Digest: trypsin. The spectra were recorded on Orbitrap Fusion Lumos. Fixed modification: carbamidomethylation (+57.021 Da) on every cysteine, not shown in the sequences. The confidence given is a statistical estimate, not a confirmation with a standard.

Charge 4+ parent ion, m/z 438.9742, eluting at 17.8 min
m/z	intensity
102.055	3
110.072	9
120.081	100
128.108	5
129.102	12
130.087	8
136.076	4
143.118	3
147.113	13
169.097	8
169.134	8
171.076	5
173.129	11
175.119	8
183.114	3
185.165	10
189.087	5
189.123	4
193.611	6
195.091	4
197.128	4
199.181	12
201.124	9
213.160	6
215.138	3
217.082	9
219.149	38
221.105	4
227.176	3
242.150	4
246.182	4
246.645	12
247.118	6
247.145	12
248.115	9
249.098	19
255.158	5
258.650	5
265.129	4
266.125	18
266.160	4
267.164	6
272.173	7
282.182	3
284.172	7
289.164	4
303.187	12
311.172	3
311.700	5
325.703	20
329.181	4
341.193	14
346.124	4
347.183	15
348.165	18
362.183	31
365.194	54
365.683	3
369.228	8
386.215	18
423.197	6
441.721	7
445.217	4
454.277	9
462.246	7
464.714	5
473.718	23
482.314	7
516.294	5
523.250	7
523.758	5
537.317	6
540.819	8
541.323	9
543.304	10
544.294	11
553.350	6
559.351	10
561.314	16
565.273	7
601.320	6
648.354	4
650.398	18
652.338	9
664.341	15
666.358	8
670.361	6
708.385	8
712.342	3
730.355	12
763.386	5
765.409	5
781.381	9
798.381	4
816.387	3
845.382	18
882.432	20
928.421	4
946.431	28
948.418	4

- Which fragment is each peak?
  - 147.11: y1
- 284.17: y2
- 341.19: y3
- 454.28: y4
- 730.36: y6
- 365.68: y6++
- 845.38: y7
- 423.20: y7++
- 946.43: y8
- 473.72: y8++
- 523.25: y9++
- 266.13: b2
- 365.19: b3
- 462.25: b4
- 561.31: b5
- 708.39: b6
- 129.10: y1-H2O
- 130.09: y1-NH3
- 266.16: y2-H2O
- 537.32: y5-CH4SO
- 666.36: y6-CH4SO
- 712.34: y6-H2O
- 781.38: y7-CH4SO
- 882.43: y8-CH4SO
- 928.42: y8-H2O
- 441.72: y8-CH4SO++
- 464.71: y8-H2O++
- 248.12: b2-H2O
- 249.10: b2-NH3
- 347.18: b3-H2O
- 348.17: b3-NH3
- 445.22: b4-NH3
- 543.30: b5-H2O
- 544.29: b5-NH3
- 169.13: internal VP-CO
- 173.13: internal VT-CO
- 183.11: internal VT-H2O
- 189.09: internal TD-CO
- 197.13: internal VP
- 201.12: internal VT
- 217.08: internal TD
- 219.15: internal VF-CO
- 247.15: internal VF
- 346.12: internal TDE
- 102.06: Imm-E
- 110.07: Imm-H
- 120.08: Imm-F

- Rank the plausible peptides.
  QHVPVFVTDEM(ox)IGHK
Probability correct: 99%

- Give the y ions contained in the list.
  y1, y2, y3, y4, y6, y7, y8 and y9.